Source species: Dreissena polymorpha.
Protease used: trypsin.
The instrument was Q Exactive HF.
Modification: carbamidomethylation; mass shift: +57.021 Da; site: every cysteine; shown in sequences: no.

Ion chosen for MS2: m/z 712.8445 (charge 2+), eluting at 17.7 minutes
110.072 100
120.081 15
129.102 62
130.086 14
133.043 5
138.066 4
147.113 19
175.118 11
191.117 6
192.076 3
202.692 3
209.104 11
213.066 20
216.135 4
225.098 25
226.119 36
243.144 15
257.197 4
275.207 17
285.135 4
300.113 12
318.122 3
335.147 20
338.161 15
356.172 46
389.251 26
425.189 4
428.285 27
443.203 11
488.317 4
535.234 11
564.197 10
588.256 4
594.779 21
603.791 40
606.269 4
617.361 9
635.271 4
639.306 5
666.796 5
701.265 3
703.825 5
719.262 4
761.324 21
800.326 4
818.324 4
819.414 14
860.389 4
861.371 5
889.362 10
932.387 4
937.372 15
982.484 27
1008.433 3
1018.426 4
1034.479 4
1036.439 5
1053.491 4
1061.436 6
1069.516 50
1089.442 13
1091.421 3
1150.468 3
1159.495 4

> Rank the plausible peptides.
FAHSYSDEVNKK (0.99)

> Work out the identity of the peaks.
imm. H at 110.07 | imm. F at 120.08 | y1-H2O at 129.10 | y1-NH3 at 130.09 | y1 at 147.11 | a2 at 191.12 | int AH at 209.10 | int HS at 225.10 | int NK at 243.14 | y2-H2O at 257.20 | y2 at 275.21 | b3-H2O at 338.16 | b3 at 356.17 | y3 at 389.25 | b4-H2O at 425.19 | b4 at 443.20 | y4 at 488.32 | b5-H2O at 588.26 | y10-H2O²⁺ at 594.78 | y10²⁺ at 603.79 | b5 at 606.27 | y5 at 617.36 | y11²⁺ at 639.31 | y7 at 819.41 | b8 at 937.37 | y8 at 982.48 | b9-H2O at 1018.43 | b9 at 1036.44 | y9 at 1069.52 | b10 at 1150.47
Further peaks fit a co-eluting peptide: SCCRVPEAECR/2 at m/z 712.30, with y1 at 175.12 | y2 at 335.15 | y6 at 761.32 | y7 at 860.39 | b7 at 889.36 | b9 at 1089.44